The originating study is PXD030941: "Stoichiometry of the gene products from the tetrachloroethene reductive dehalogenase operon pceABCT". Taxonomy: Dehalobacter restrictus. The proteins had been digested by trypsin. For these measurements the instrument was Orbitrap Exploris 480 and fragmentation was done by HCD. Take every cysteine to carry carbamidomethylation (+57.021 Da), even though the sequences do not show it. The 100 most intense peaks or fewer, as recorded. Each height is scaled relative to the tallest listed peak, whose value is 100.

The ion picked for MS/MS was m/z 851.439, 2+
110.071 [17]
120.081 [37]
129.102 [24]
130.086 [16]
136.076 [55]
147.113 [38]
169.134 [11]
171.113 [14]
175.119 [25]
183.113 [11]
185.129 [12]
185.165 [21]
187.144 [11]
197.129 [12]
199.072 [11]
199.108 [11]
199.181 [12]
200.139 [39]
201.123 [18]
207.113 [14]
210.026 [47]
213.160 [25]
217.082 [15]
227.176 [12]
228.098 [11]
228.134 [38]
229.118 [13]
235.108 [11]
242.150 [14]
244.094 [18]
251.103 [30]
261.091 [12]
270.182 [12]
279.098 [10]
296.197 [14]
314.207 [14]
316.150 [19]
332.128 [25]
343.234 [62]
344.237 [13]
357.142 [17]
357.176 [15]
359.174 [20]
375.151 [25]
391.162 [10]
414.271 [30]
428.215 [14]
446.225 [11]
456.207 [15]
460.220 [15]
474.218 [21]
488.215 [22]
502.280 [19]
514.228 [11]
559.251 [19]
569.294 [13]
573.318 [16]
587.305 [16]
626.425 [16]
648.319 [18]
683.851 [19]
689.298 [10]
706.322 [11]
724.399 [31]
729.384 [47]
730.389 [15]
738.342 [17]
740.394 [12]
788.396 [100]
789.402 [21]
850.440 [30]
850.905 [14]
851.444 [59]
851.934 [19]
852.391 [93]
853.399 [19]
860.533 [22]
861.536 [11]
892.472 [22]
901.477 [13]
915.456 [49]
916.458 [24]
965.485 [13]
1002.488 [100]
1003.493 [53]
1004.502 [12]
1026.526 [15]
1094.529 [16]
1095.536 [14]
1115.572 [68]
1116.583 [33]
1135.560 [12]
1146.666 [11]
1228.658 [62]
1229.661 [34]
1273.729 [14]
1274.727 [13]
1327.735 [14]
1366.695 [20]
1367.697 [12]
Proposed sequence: ASSEVLLSWGEEAPVK
Confidence: 0.99
Close rivals: -
PTMs: none
Chemical formula: C76H120N18O26
Monoisotopic mass: 1700.8621 Da
Cleavages seen: 9 of 15
Protein match: FAD-dependent thymidylate synthase (GQ588_02615, A0A857DEC8)
Species: Dehalobacter restrictus
Neutral mass: 1700.863 Da
Fragment annotation: y1-18 at 129.102; y1-17 at 130.086; y1 at 147.113; b3-18 at 228.098; internal LLS-18 at 296.197; internal LLS at 314.207; internal SEV at 316.150; y3 at 343.234; y3 iso1 at 344.237; b4-18 at 357.142; b4 at 375.151; y4 at 414.271; a5 at 446.225; b5-18 at 456.207; b5 at 474.218; b6-18 at 569.294; b6 at 587.305; y7 at 729.384; y7 iso1 at 730.389; precursor^2 at 851.444; y8 at 915.456; y8 iso1 at 916.458; y9 at 1002.488; y9 iso1 at 1003.493; y9 iso2 at 1004.502; y10 at 1115.572; y10 iso1 at 1116.583; y11 at 1228.658; y11 iso1 at 1229.661; y12 at 1327.735